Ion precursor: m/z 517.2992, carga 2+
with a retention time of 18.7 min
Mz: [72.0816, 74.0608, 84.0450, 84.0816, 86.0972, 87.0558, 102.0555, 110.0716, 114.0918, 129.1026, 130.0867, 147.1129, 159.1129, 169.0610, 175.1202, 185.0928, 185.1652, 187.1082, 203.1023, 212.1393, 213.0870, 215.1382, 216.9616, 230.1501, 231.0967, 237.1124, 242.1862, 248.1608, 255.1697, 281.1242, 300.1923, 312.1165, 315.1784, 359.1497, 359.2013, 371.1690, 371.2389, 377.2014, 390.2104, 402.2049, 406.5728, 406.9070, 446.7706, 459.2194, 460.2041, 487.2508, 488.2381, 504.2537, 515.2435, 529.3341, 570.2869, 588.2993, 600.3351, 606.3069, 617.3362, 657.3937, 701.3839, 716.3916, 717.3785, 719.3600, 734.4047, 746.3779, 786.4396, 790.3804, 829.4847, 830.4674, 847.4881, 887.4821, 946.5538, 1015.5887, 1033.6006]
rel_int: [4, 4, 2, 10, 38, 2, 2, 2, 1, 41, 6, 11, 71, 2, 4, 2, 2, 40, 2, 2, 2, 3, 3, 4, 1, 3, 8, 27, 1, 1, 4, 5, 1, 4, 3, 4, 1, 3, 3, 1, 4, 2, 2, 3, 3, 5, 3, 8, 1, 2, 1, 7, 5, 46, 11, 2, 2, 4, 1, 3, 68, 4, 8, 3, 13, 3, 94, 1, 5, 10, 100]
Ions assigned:
147.1129 → y1 +K
248.1608 → y2 +T
377.2014 → y3 +E
606.3069 → y5 +TQ
734.4047 → y6 +K
847.4881 → y7 +I
946.5538 → y8 +V
187.1082 → b2 +SV
300.1923 → b3 +I
529.3341 → b5 +KT
657.3937 → b6 +Q
786.4396 → b7 +E
887.4821 → b8 +T
129.1026 → y1-H2O
130.0867 → y1-NH3
230.1501 → y2-H2O
487.2508 → y4-H2O
488.2381 → y4-NH3
588.2993 → y5-H2O
716.3916 → y6-H2O
717.3785 → y6-NH3
829.4847 → y7-H2O
830.4674 → y7-NH3
159.1129 → a2
203.1023 → int(ET-CO)
213.0870 → int(ET-H2O)
231.0967 → int(ET)
242.1862 → int(IK)
460.2041 → int(TQET)
72.0816 → immonium V
74.0608 → immonium T
84.0450 → immonium E-H2O
84.0816 → immonium K-NH3
86.0972 → immonium L/I
102.0555 → immonium E
Leading candidate: SVIKTQETK, confident
Modified residues: none; Theoretical neutral mass: 1032.5815 Da; Error: +2.2 ppm; Explained intensity: 72%; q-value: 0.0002; Neutral mass: 1032.584 Da; Order taken from the database: none

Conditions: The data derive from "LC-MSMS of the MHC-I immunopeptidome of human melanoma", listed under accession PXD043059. Organism of origin: Homo sapiens. Digestion: none; peptides measured without protease treatment. Tandem mass spectra were obtained on orbitrap.